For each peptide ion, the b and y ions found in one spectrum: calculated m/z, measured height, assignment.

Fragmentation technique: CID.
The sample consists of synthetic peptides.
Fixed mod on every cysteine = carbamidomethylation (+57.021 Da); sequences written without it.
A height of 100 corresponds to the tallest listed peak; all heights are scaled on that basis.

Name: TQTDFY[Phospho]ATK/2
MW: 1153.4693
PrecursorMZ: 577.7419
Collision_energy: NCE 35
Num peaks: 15
230.11 27 b2
248.16 1 y2
319.20 2 y3
331.16 5 b3
446.19 4 b4
463.19 2 y7^2+
527.22 4 y8^2+
562.23 9 y4
593.26 1 b5
709.30 11 y5
824.32 26 y6
836.29 2 b6
907.32 8 b7
925.37 100 y7
1008.37 3 b8

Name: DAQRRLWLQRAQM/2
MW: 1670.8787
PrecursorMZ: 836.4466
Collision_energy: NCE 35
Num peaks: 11
601.33 5 y9^2+
633.31 3 y5
662.37 5 b10^2+
679.39 11 y10^2+
697.89 3 b11^2+
743.41 5 y11^2+
761.92 24 b12^2+
778.93 100 y12^2+
932.48 5 y7
1045.56 8 y8
1201.66 8 y9

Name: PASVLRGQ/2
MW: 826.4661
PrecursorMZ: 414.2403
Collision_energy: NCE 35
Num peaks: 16
147.08 2 y1
169.10 31 b2
204.10 3 y2
256.13 10 b3
312.70 5 b6^2+
330.20 1 y6^2+
341.21 2 b7^2+
355.20 9 b4
360.20 12 y3
468.28 6 b5
473.28 38 y4
572.35 14 y5
624.38 4 b6
659.38 100 y6
681.40 3 b7
730.42 18 y7

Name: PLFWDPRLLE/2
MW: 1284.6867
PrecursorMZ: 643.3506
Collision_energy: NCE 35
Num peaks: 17
211.14 8 b2
358.21 11 b3
456.74 1 b7^2+
513.28 3 b8^2+
530.33 2 y4
538.28 4 y8^2+
544.29 6 b4
569.82 11 b9^2+
594.82 2 y9^2+
627.38 100 y5
659.32 47 b5
742.41 12 y6
928.49 25 y7
1025.56 2 b8
1075.56 38 y8
1138.64 2 b9
1188.64 3 y9

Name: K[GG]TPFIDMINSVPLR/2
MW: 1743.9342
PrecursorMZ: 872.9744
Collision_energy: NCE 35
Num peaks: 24
344.19 23 b2
385.26 44 y3
474.24 1 b7^2+
484.32 7 y4
571.36 10 y5
588.31 4 b4
685.40 18 y6
701.40 40 b5
729.38 1 b12^2+
751.91 4 y13^2+
798.48 9 y7
816.43 22 b6
929.52 14 y8
947.47 4 b7
1044.55 27 y9
1060.55 8 b8
1157.63 15 y10
1174.59 4 b9
1261.62 3 b10
1304.70 2 y11
1360.69 28 b11
1401.76 100 y12
1502.80 2 y13
1570.83 1 b13

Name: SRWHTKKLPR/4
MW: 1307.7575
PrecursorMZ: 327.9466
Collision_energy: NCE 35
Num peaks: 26
136.59 7 y2^2+
175.12 12 y1
193.13 6 y3^2+
214.49 3 y5^3+
244.14 1 b2
248.17 7 y6^3+
257.18 6 y4^2+
266.15 3 b6^3+
272.17 100 y2
284.14 9 b4^2+
293.86 4 y7^3+
308.84 15 b7^3+
321.23 7 y5^2+
334.67 40 b5^2+
346.54 42 b8^3+
355.88 4 y8^3+
371.75 15 y6^2+
378.89 7 b9^3+
385.26 18 y3
398.71 9 b6^2+
430.22 1 b3
440.28 3 y7^2+
462.76 10 b7^2+
513.35 3 y4
519.30 4 b8^2+
567.28 3 b4

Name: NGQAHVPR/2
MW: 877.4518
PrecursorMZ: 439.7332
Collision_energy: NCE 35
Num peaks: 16
172.07 4 b2
175.12 6 y1
254.65 7 y4^2+
272.17 100 y2
290.17 3 y5^2+
300.13 25 b3
304.15 3 b6^2+
354.20 13 y6^2+
371.24 64 y3
382.71 35 y7^2+
508.30 83 y4
579.34 73 y5
607.29 68 b6
704.35 3 b7
707.39 6 y6
764.42 1 y7

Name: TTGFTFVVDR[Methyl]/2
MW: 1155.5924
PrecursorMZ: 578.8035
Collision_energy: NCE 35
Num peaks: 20
189.13 12 y1
203.10 20 b2
260.12 6 b3
304.16 16 y2
325.19 3 y5^2+
403.23 31 y3
407.19 19 b4
449.25 3 y7^2+
477.76 5 y8^2+
502.30 33 y4
508.24 18 b5
528.28 11 y9^2+
649.37 46 y5
655.31 11 b6
750.41 59 y6
754.38 7 b7
853.45 7 b8
897.48 15 y7
954.50 100 y8
968.47 5 b9